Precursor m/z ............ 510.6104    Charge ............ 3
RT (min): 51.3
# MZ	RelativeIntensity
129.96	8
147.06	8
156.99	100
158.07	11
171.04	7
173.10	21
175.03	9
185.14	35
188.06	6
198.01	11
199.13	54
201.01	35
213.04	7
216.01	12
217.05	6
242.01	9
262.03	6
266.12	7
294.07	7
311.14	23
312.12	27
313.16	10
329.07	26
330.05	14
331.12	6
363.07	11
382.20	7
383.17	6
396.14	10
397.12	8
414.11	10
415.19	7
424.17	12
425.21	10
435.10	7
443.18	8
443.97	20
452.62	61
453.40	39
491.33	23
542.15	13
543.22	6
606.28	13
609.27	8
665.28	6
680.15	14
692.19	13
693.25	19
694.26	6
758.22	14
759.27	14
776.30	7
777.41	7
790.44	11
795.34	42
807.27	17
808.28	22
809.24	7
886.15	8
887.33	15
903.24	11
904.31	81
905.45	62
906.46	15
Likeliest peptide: ALQSLIPNSN[Deamidated]KTDK, probability 0.98
Modified residues: deamidation on N10; Elemental formula: C65H112N18O24; Mass error: -0.2 ppm; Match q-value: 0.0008; Order not fixed by the main ion series: A1-L2, Q3-I6
Annotation: y1-17 at 129.96, y1 at 147.06, a2 at 156.99, b2 at 185.14, y2 at 262.03, y3 at 363.07, b4-18 at 382.20, y8^2 at 452.62, y4 at 491.33, y5 at 606.28, y11^2 or b6-17 at 609.27, b13^2 at 692.19, y6 at 693.25, y6+i at 694.26, y7 at 807.27, y8-17 at 887.33, y8 at 904.31

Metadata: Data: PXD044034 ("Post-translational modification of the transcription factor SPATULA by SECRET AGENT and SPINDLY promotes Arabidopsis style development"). Sample: Arabidopsis thaliana. Sample details: material: inflorescence. Protease used: trypsin. The mass spectrometer used was Orbitrap Fusion, with HCD as the fragmentation method. Fragment tolerance: 0.5 m/z.